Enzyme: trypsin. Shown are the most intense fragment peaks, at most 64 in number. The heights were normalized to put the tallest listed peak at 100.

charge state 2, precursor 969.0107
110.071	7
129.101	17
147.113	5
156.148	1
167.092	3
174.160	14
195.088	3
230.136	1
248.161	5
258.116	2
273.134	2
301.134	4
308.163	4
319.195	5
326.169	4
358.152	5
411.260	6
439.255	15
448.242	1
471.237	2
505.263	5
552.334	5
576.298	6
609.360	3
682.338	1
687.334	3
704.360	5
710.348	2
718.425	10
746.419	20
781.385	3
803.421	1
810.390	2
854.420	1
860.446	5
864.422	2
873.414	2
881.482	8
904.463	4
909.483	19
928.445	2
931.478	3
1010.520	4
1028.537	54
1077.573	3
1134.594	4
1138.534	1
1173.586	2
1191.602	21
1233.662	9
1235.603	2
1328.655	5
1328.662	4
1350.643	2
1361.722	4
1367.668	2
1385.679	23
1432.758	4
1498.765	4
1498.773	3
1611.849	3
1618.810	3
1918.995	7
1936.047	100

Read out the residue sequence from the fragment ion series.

Precursor m/z 969.0107 at 2+ works out to 1936.007 Da neutral mass.

From a start of water plus a proton (19.018), the y ions read from the C-terminal end:
y1 147.113: +128.095 = K
y2 248.161: +101.048 = T
y3 319.195: +71.034 = A
y4 448.242: +129.047 = E
y5 505.263: +57.021 = G
y6 576.298: +71.035 = A
y7 704.360: +128.062 = Q
y8 803.421: +99.061 = V
y9 860.446: +57.025 = G
y10 931.478: +71.032 = A
y11 1028.537: +97.059 = P
y12 1191.602: +163.065 = Y
y13 1328.662: +137.060 = H
y14 1385.679: +57.017 = G
y15 1498.765: +113.086 = L/I
y16 1611.849: +113.084 = L/I
Remaining mass between the last y ion and MH+: 325.17 = an unresolved gap

b series, N-terminal residue first, counted from a proton (1.007):
b 326.169: +325.162 = an unresolved gap
b 439.255: +113.086 = L/I
b 552.334: +113.079 = L/I
b 609.360: +57.026 = G
b 746.419: +137.059 = H
b 909.483: +163.064 = Y
b 1077.573: +168.090 = tentatively A + P, order unknown
b 1134.594: +57.021 = G
b 1233.662: +99.068 = V
b 1361.722: +128.060 = Q
b 1432.758: +71.036 = A
b 1618.810: +186.052 = tentatively A + D, or E + G, order unknown
Spacing between the final b ion and MH+ minus water: 300.19 = an unresolved gap

So far the sequence reads [gap 325.162]LLGHYPAGVQAGEATK, with masses in place of the unread parts. Read L as L or I.

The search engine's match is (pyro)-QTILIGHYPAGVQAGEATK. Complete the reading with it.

- (pyro)-QTI: calculated 325.164, observed 325.162
Calculated mass 1936.005 Da; observed 1936.007 Da.

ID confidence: 99%
Peaks accounted for: [(110.07, "Imm-H"), (129.10, "y1-18"), (147.11, "y1"), (167.09, "int. GH-28"), (195.09, "int. GH"), (248.16, "y2"), (308.16, "b3-18"), (319.20, "y3"), (326.17, "b3"), (358.15, "int. GHY"), (411.26, "a4"), (439.26, "b4"), (448.24, "y4"), (471.24, "int. IGHY"), (505.26, "y5"), (552.33, "b5"), (576.30, "y6"), (609.36, "b6"), (687.33, "y7-17"), (704.36, "y7"), (718.43, "a7"), (746.42, "b7"), (803.42, "y8"), (860.45, "y9"), (881.48, "a8"), (909.48, "b8"), (931.48, "y10"), (1010.52, "y11-18"), (1028.54, "y11"), (1077.57, "b10"), (1134.59, "b11"), (1173.59, "y12-18"), (1191.60, "y12"), (1233.66, "b12"), (1328.66, "y13"), (1361.72, "b13"), (1367.67, "y14-18"), (1385.68, "y14"), (1432.76, "b14"), (1498.77, "y15"), (1611.85, "y16"), (1618.81, "b16")]